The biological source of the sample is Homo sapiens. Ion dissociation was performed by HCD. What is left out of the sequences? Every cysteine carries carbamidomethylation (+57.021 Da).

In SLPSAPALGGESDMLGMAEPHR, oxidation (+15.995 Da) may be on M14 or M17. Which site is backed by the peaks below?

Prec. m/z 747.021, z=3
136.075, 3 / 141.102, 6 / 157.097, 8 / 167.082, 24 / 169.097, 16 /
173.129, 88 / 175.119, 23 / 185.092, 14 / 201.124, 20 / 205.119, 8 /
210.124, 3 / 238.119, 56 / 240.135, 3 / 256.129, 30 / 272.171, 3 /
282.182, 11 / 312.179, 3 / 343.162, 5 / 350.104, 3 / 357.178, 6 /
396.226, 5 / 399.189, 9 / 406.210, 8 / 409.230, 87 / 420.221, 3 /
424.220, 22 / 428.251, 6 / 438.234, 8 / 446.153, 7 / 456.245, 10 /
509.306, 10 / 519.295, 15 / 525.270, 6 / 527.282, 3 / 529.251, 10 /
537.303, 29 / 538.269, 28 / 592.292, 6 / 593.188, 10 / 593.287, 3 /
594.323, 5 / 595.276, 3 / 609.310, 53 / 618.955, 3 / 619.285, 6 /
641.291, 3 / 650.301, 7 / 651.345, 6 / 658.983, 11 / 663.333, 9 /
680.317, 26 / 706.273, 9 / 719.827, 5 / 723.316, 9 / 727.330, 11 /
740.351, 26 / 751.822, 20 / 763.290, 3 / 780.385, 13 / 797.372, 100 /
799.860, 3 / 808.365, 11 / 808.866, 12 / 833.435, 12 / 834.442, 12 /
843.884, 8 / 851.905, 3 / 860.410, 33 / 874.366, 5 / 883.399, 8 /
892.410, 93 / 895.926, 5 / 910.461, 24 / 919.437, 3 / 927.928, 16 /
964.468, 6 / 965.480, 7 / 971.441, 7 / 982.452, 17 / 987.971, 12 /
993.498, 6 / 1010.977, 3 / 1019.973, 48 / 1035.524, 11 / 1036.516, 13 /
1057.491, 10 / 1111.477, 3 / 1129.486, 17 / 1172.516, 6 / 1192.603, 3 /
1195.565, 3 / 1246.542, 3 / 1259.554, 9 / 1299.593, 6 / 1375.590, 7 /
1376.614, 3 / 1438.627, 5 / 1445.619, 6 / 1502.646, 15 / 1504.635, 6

The site is M14: SLPSAPALGGESDM[Oxidation]LGMAEPHR. y6 at 740.351, y7 at 797.372 and y8 at 910.461 can be explained by M14 but not by M17.

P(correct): 99%
Peaks accounted for: y1 (175.119), y2 (312.179), y3 (409.230), y3(2+) (205.119), y4 (538.269), y5 (609.310), y6 (740.351), y7 (797.372), y7(2+) (399.189), y8 (910.461), y9 (1057.491), y9(2+) (529.251), y10 (1172.516), y11 (1259.554), y13 (1445.619), y13(2+) (723.316), y14 (1502.646), y14(2+) (751.822), y15(2+) (808.365), y16(2+) (843.884), y17(2+) (892.410), y18(2+) (927.928), y19(2+) (971.441), y20(2+) (1019.973), y20(3+) (680.317), b2 (201.124), b5 (456.245), y9-CH4SO (993.498), y14-CH4SO(2+) (719.827), y17-CH4SO(2+) (860.410), y17-H2O(2+) (883.399), y18-CH4SO(2+) (895.926), y20-CH4SO(2+) (987.971), b5-H2O (438.234), a2 (173.129), a5 (428.251), internal AP-CO (141.102), internal PS-CO (157.097), internal PS-H2O (167.082), internal AP (169.097), internal PS (185.092), internal PSA-H2O (238.119), internal APA (240.135), internal PSA (256.129), internal PAL (282.182), internal SDM[Oxidation] (350.104), internal LGGE (357.178), internal PALGG (396.226), internal PSAPA (424.220), internal PALGGE (525.270), internal PSAPAL (537.303), y15(2+)+i (808.866)